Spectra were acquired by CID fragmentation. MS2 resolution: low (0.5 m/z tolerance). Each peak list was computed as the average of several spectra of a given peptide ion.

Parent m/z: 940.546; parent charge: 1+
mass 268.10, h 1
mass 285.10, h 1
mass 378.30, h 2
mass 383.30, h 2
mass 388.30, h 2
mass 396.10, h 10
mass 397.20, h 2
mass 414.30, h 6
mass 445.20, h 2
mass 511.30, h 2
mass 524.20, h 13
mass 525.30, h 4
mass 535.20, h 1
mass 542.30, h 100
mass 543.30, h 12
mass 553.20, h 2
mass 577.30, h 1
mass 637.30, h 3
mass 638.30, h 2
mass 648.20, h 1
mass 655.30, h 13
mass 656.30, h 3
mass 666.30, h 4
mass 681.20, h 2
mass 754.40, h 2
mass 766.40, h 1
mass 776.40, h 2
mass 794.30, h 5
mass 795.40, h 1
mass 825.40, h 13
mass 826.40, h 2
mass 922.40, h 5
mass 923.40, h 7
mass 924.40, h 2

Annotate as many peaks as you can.
* 524.20 = y5-H2O+
* 525.30 = y5-H2O+ isotope
* 542.30 = y5+
* 543.30 = y5+ isotope
* 553.20 = b6+
* 655.30 = y6+
* 656.30 = y6+ isotope
* 666.30 = b7+
* 754.40 = y7+
* 825.40 = y8+
* 826.40 = y8+ isotope

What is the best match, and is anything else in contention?
DAVIPGLQK
Probability correct: 0.99

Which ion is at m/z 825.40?
Ion y8+ is the peak at m/z 825.40: the last 8 residues (AVIPGLQK), charge 1+.